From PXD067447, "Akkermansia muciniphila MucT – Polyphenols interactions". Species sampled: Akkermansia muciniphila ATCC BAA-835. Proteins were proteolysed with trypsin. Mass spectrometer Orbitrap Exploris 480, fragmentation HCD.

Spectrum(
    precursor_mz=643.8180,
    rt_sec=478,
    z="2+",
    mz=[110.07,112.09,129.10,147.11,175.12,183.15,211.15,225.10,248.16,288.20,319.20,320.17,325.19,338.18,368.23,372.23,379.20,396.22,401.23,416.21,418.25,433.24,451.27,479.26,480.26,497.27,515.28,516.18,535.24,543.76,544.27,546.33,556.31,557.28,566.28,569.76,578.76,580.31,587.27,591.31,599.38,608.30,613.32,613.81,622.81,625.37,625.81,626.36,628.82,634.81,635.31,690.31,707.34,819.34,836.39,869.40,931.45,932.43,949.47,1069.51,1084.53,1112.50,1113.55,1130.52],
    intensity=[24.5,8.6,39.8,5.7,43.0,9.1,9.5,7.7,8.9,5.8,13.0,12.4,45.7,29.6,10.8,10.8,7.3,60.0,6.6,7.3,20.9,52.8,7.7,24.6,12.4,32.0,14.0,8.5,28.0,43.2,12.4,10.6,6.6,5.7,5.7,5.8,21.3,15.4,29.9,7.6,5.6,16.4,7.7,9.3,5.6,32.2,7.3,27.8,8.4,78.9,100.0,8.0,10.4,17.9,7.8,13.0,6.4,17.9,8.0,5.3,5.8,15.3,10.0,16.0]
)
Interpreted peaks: 175.12 y1; 418.25 y3; 543.76 y8++; 587.27 y9++; 338.18 b3; 451.27 b4; 580.31 b5; 1112.50 b9; 401.23 y3-NH3; 819.34 y6-NH3; 931.45 y7-H2O; 932.43 y7-NH3; 535.24 y8-NH3++; 578.76 y9-NH3++; 320.17 b3-H2O; 1084.53 a9; 634.81 prec-H2O++; 635.31 prec-NH3++; 225.10 int SH; 110.07 Imm-H; 112.09 Imm-R-NH3
Best hit: ISHLEC[Propionamide]DSRR
Reliability: 75%
Alternative assignments: none close
Precursor neutral mass: 1285.621 Da